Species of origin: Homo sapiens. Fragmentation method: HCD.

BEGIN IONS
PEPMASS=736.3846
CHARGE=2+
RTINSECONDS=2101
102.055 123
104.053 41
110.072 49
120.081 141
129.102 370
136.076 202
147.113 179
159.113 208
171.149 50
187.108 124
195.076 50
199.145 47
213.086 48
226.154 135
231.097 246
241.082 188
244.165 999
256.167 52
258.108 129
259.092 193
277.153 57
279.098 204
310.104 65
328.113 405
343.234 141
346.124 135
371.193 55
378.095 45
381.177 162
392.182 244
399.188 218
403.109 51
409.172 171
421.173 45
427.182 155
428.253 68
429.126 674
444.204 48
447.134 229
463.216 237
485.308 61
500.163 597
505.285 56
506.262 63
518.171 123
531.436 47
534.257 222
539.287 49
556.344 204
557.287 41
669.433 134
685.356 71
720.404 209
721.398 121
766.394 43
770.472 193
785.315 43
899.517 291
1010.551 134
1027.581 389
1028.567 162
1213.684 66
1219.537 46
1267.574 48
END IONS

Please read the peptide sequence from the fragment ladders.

The 2+ precursor at m/z 736.3846 corresponds to a neutral mass of 1470.755 Da.

The y ions, taken from the C-terminus, build up from water plus a proton (19.018):
y1 147.113: +128.095 = K
y2 244.165: +97.052 = P
y3 343.234: +99.069 = V
y5 485.308: +142.074 = perhaps A + A
y6 556.344: +71.036 = A
y7 669.433: +113.089 = L/I
y8 770.472: +101.039 = T
y9 899.517: +129.045 = E
y10 1027.581: +128.064 = Q
y12 1213.684: +186.103 = possibly S + V
Last y ion to MH+: 258.08 = perhaps E + E

b-ion series, N-terminus onward, starting at 1.007 (a proton):
b2 259.092: +258.085 = perhaps E + E
b3 346.124: +87.032 = S

Across the two ladders, b 346.124 to the complement of y 1027.581: 99.06 = V

Putting the steps together: [gap 258.085]SVQETLA[gap 142.074]VPK. This is not a full sequence. L = Leu or Ile.

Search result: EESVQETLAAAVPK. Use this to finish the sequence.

The gap of 258.085 is EE, calculated 258.085.
The gap of 142.074 is AA, calculated 142.074.
The peptide's calculated mass is 1470.757 Da.

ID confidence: very high, 99%
Matched peaks:
mz,ion
102.055,a1
129.102,y1-H2O
147.113,y1
159.113,internal-SV-CO
187.108,internal-SV
226.154,y2-H2O
231.097,a2
241.082,b2-H2O
244.165,y2
256.167,internal-LAA
258.108,internal-QE
259.092,b2
328.113,b3-H2O
343.234,y3
346.124,b3
427.182,b4-H2O
485.308,y5
505.285,y10-H2O^2
556.344,y6
669.433,y7
770.472,y8
899.517,y9
1010.551,y10-NH3
1027.581,y10
1213.684,y12